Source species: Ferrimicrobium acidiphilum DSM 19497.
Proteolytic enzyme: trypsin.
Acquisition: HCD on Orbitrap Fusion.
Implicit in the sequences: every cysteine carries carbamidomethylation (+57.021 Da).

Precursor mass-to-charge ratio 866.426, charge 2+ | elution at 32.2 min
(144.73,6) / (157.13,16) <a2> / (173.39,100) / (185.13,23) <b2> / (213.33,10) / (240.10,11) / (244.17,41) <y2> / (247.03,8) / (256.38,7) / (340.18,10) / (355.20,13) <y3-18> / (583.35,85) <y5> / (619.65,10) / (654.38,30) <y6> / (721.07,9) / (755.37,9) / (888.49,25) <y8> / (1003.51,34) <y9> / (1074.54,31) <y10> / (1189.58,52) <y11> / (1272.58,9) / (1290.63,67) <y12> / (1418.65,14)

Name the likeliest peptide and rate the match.
LAEQTDADSFAPLEPK
Reliability: near certain, 99%
Other possibilities: none

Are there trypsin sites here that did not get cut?
Zero.

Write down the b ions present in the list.
b2.